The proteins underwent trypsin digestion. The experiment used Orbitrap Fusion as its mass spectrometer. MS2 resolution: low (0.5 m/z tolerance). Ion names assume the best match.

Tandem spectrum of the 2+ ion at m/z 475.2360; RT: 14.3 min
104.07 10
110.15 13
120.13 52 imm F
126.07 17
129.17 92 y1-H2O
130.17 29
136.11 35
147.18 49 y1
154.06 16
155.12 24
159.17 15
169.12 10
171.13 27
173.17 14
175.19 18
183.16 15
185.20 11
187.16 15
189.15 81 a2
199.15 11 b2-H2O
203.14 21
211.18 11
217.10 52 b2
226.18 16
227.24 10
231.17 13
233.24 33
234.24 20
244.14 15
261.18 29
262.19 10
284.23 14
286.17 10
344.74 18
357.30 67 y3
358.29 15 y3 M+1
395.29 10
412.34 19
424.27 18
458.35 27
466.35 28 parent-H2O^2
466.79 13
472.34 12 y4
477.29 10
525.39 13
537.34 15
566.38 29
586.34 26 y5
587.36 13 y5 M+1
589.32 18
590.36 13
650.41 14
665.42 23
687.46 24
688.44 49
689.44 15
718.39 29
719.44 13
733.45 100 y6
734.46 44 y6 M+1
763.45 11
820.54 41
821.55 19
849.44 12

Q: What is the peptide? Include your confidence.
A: SEFNDPIK (0.90); alternatively SEFNDIPK (0.05)

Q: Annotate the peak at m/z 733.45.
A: m/z 733.45 is identified as y6, representing the last 6 residues (FNDPIK), charge 1+.

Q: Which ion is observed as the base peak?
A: At m/z 733.45 the ion is y6, which denotes the last 6 residues (FNDPIK), charge 1+.

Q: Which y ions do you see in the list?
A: y1, y3, y4, y5 and y6.